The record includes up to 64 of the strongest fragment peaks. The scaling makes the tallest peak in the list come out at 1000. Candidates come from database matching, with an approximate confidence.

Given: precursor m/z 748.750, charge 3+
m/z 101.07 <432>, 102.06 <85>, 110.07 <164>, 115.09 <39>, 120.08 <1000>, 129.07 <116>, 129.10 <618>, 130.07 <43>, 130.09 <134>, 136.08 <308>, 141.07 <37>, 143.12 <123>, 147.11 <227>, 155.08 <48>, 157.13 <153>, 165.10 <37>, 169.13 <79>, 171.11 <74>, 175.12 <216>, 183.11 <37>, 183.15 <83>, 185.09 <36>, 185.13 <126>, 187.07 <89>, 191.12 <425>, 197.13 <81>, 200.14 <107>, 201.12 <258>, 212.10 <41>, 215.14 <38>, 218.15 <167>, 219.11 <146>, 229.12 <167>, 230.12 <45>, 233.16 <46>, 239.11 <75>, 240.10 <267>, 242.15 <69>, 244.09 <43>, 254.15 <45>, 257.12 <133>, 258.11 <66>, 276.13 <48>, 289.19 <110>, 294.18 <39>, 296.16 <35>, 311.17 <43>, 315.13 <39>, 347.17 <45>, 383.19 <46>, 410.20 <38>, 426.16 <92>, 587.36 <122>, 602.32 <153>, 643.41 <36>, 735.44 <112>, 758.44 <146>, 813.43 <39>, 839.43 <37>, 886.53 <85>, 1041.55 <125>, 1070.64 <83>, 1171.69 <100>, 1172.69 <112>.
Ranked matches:
1) AFQQEGIANITALKDQLLAAK as its M+1 isotope [more likely than not, 80%]
2) AFQQ[Deamidated]EGIANITALKDQLLAAK [less likely, 10%]
From protein: Spectrin alpha chain, non-erythrocytic 1 (SPTAN1, Q13813); Position in protein: 2027-2047; Measured neutral mass: 2243.228 Da (M+1 peak)
Peak assignments (best match): 101.07 [imm Q] | 102.06 [imm E] | 120.08 [imm F] | 129.10 [y1-H2O] | 130.09 [y1-NH3] | 147.11 [y1] | 191.12 [a2] | 200.14 [y2-H2O] | 201.12 [y2-NH3] | 218.15 [y2] | 219.11 [b2] | 242.15 [internal-GIA] | 289.19 [y3] | 315.13 [internal-QEG] | 347.17 [b3] | 643.41 [y6] | 735.44 [y14++] | 758.44 [y7] | 886.53 [y8] | 1070.64 [y10] | 1171.69 [y11] | 1172.69 [y11 M+1]

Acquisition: Origin (species): Homo sapiens. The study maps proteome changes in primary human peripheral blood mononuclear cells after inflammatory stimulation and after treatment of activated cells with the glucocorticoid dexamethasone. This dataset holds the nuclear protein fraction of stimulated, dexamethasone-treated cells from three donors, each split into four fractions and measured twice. The sample: material: peripheral blood mononuclear cells; treatment: inflammatory stimulation plus dexamethasone; extract: nuclear proteins; method: Q Exactive LC-MS/MS. Tandem mass spectra were obtained by HCD.